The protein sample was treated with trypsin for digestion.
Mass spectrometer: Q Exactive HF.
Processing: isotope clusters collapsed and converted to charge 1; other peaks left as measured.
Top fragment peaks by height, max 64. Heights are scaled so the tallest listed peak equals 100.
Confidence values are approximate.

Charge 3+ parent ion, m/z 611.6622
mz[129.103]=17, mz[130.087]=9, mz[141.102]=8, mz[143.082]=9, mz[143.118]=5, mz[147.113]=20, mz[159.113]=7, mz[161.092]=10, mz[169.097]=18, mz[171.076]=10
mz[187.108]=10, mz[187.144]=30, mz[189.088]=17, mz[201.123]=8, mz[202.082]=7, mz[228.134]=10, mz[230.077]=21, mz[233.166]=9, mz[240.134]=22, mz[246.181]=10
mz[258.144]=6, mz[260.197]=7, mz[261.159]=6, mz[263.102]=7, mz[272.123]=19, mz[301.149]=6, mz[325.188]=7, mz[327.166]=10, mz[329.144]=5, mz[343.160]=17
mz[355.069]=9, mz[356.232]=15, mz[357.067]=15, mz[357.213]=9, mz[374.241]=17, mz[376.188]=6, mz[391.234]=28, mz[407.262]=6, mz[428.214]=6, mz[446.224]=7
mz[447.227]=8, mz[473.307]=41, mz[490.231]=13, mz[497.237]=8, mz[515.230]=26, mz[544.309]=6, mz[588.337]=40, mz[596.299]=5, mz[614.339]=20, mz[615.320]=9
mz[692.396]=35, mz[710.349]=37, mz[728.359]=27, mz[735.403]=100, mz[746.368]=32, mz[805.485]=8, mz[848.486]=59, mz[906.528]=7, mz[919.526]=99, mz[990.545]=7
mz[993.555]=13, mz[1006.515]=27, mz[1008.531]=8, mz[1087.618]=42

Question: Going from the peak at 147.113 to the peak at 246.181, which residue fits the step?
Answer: For a gap of 99.068, the match is valine (V), with residue mass 99.068.

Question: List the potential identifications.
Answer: STTGVSVNPAALFDVQVK (99%)

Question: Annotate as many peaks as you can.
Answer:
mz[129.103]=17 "y1-H2O", mz[130.087]=9 "y1-NH3", mz[141.102]=8 "internal-PA-CO", mz[143.082]=9 "internal-AA", mz[143.118]=5 "unknown", mz[147.113]=20 "y1", mz[159.113]=7 "internal-VS-CO", mz[161.092]=10 "a2", mz[169.097]=18 "internal-PA", mz[171.076]=10 "b2-H2O"
mz[187.108]=10 "internal-VS", mz[187.144]=30 "unknown", mz[189.088]=17 "b2", mz[201.123]=8 "unknown", mz[202.082]=7 "unknown", mz[228.134]=10 "internal-VQ", mz[230.077]=21 "unknown", mz[233.166]=9 "internal-LF-CO", mz[240.134]=22 "internal-PAA", mz[246.181]=10 "y2"
mz[258.144]=6 "internal-TGV", mz[260.197]=7 "unknown", mz[261.159]=6 "internal-LF", mz[263.102]=7 "internal-FD", mz[272.123]=19 "b3-H2O", mz[301.149]=6 "internal-SVN", mz[325.188]=7 "unknown", mz[327.166]=10 "unknown", mz[329.144]=5 "b4-H2O", mz[343.160]=17 "internal-DVQ"
mz[355.069]=9 "unknown", mz[356.232]=15 "y3-H2O", mz[357.067]=15 "unknown", mz[357.213]=9 "y3-NH3", mz[374.241]=17 "y3", mz[376.188]=6 "internal-LFD", mz[391.234]=28 "unknown", mz[407.262]=6 "unknown", mz[428.214]=6 "b5-H2O", mz[446.224]=7 "b5"
mz[447.227]=8 "internal-ALFD", mz[473.307]=41 "y4", mz[490.231]=13 "internal-FDVQ", mz[497.237]=8 "unknown", mz[515.230]=26 "unknown", mz[544.309]=6 "y10++", mz[588.337]=40 "y5", mz[596.299]=5 "unknown", mz[614.339]=20 "unknown", mz[615.320]=9 "unknown"
mz[692.396]=35 "unknown", mz[710.349]=37 "unknown", mz[728.359]=27 "b8-H2O", mz[735.403]=100 "y6", mz[746.368]=32 "b8", mz[805.485]=8 "unknown", mz[848.486]=59 "y7", mz[906.528]=7 "unknown", mz[919.526]=99 "y8", mz[990.545]=7 "unknown"
mz[993.555]=13 "unknown", mz[1006.515]=27 "unknown", mz[1008.531]=8 "unknown", mz[1087.618]=42 "y10"

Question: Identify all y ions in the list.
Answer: y1, y2, y3, y4, y5, y6, y7, y8 and y10.